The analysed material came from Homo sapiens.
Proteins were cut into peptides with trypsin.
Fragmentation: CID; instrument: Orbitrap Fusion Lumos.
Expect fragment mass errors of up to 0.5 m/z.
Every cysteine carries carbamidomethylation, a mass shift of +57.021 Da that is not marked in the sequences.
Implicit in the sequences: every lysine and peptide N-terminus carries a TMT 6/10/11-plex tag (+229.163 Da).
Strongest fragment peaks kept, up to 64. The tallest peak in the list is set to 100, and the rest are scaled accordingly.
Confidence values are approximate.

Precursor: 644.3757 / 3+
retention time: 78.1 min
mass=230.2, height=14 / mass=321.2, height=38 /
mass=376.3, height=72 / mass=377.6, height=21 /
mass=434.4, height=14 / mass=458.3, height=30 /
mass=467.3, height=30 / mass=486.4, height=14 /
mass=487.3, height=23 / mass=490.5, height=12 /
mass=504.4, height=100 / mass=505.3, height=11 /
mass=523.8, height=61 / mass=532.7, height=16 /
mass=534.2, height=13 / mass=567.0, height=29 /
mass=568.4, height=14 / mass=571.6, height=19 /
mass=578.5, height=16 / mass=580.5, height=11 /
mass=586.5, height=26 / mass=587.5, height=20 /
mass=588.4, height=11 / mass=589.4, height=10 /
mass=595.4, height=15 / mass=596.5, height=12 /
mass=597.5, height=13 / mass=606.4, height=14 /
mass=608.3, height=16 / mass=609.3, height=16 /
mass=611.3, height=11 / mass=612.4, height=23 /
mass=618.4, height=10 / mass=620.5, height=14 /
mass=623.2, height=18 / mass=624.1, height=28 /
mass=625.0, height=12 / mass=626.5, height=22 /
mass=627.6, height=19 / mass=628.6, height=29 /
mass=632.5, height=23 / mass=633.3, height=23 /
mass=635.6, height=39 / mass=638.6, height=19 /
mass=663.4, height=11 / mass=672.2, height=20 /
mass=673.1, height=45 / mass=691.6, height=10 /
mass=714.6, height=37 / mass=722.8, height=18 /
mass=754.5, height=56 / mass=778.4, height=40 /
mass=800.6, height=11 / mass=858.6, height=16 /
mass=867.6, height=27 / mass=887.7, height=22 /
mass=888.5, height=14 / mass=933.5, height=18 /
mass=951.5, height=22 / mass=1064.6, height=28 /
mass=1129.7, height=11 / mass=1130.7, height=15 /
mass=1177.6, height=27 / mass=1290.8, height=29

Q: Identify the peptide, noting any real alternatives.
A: GFSQNSTLIIHQK (confident, 99%)

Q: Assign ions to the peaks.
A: 321.2: y3^2+ | 376.3: y1 | 434.4: b2 or y5^2+ | 467.3: b7-H2O^2+ | 487.3: y2-NH3 | 504.4: y2 | 505.3: y2 isotope | 523.8: b8-H2O^2+ | 580.5: b9-H2O^2+ | 638.6: p-H2O^3+ | 714.6: b11^2+ | 754.5: y4 | 778.4: b12^2+ | 867.6: y5 | 933.5: b7-H2O | 951.5: b7 | 1064.6: b8 | 1177.6: b9 | 1290.8: b10

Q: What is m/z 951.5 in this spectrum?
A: m/z: 951.5 | Ion: b7 | Description: the first 7 residues (GFSQNST), charge 1+

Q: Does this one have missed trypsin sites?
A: No, none.

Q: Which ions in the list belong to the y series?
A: y1, y2, y3, y4 and y5.

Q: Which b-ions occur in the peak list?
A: b7, b8, b9, b10, b11 and b12.